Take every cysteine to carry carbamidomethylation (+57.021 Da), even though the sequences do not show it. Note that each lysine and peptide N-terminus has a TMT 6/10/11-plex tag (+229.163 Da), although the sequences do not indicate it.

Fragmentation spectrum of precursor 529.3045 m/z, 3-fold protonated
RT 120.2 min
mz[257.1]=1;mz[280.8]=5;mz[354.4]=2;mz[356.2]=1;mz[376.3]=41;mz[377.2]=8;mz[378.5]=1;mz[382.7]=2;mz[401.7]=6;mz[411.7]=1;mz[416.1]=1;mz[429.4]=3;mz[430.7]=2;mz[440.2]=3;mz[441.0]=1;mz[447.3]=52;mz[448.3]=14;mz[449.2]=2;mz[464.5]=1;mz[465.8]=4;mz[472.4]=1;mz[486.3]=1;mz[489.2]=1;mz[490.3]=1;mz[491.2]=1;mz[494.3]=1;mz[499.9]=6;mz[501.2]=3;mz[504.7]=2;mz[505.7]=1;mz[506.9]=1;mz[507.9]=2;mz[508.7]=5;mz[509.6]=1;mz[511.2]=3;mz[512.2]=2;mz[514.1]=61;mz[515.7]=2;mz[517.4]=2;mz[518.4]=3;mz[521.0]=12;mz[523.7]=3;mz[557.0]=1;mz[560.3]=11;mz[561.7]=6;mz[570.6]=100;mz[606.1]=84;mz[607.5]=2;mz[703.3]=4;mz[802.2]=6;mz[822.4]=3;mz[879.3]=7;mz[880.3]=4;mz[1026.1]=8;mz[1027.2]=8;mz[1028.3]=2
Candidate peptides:
* TTNFEGFLAK: 99%
Modifications: only the fixed ones | Formula: C68[13C]8H118N14[15N]2O20 | Mass error: -0.0 ppm | Share of listed intensity explained: 77% | Cleavages seen: 6 of 9 | From protein: Vacuolar protein sorting-associated protein 53 homolog (VPS53, Q5VIR6) | Protein positions: 351-360 | Protein's organism: Homo sapiens
Ions assigned:
mz[257.1]=1 "none";mz[280.8]=5 "y3^2";mz[354.4]=2 "none";mz[356.2]=1 "none";mz[376.3]=41 "y1";mz[377.2]=8 "y1 isotope";mz[378.5]=1 "none";mz[382.7]=2 "none";mz[401.7]=6 "none";mz[411.7]=1 "none";mz[416.1]=1 "none";mz[429.4]=3 "none";mz[430.7]=2 "none";mz[440.2]=3 "b6^2";mz[441.0]=1 "none";mz[447.3]=52 "y2 or y6^2";mz[448.3]=14 "none";mz[449.2]=2 "none";mz[464.5]=1 "none";mz[465.8]=4 "none";mz[472.4]=1 "none";mz[486.3]=1 "none";mz[489.2]=1 "none";mz[490.3]=1 "none";mz[491.2]=1 "none";mz[494.3]=1 "none";mz[499.9]=6 "none";mz[501.2]=3 "none";mz[504.7]=2 "none";mz[505.7]=1 "none";mz[506.9]=1 "none";mz[507.9]=2 "none";mz[508.7]=5 "none";mz[509.6]=1 "none";mz[511.2]=3 "none";mz[512.2]=2 "none";mz[514.1]=61 "b7^2";mz[515.7]=2 "none";mz[517.4]=2 "none";mz[518.4]=3 "a3";mz[521.0]=12 "y7^2";mz[523.7]=3 "none";mz[557.0]=1 "none";mz[560.3]=11 "y3";mz[561.7]=6 "none";mz[570.6]=100 "b8^2";mz[606.1]=84 "b9^2";mz[607.5]=2 "none";mz[703.3]=4 "none";mz[802.2]=6 "none";mz[822.4]=3 "b5";mz[879.3]=7 "b6";mz[880.3]=4 "b6 isotope";mz[1026.1]=8 "none";mz[1027.2]=8 "none";mz[1028.3]=2 "none"

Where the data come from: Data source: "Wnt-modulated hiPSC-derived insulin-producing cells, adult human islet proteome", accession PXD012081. Sampled organism(s): Homo sapiens. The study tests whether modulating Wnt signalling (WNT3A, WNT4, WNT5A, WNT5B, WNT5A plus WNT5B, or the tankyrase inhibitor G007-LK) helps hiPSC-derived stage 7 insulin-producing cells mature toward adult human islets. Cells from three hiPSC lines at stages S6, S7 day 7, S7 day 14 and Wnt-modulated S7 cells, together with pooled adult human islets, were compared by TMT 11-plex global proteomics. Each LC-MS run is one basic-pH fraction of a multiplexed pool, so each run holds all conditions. Experimental condition: run type: fraction series; material: hiPSC-derived pancreatic endocrine cells and adult pancreatic islets (mixed in TMT pool); extract: basic pH reversed-phase peptide fraction. Protease: trypsin. Precursors were fragmented using CID; instrument: Orbitrap Fusion. Fragment masses are of low resolution, good to about 0.5 m/z.